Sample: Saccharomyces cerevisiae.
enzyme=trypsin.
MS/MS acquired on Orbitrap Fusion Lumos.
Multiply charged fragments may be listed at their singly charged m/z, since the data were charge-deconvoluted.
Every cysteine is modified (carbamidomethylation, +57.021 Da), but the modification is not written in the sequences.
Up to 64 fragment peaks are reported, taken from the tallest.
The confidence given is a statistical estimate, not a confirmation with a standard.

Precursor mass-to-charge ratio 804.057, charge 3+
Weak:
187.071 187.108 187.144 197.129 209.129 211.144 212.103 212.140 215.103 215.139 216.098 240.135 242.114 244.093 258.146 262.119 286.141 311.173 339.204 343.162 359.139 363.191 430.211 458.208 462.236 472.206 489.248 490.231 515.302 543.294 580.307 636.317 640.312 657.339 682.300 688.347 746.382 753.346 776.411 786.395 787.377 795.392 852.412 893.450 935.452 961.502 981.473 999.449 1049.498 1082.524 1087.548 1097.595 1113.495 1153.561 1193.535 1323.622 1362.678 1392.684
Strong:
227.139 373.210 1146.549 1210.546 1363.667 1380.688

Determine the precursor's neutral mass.
Mass (neutral) 2409.149 Da, computed as (m/z − 1.00728) × 3.

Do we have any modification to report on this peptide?
Yes, this peptide carries oxidation on M14.

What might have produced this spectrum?
VDQFPLQSTALPNM(+15.99)VNFESEK [almost certain]

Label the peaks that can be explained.
y3	363.191
y6	753.346
y7	852.412
y8	999.449
y9	1113.495
y10	1210.546
y11	1323.622
b2	215.103
b3	343.162
b4	490.231
b10	1087.548
y2-18	258.146
y8-64	935.452
y9-64	1049.498
y10-64	1146.549
a2	187.108
a4	462.236
int. PLQ	339.204
int. PNM(+15.99)	359.139
int. STAL	373.210
int. PNM(+15.99)V	458.208

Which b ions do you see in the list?
b2, b3, b4 and b10.

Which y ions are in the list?
y3, y6, y7, y8, y9, y10 and y11.

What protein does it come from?
Tyrosine-protein phosphatase YVH1 (YVH1, Q02256), residues 341 to 361.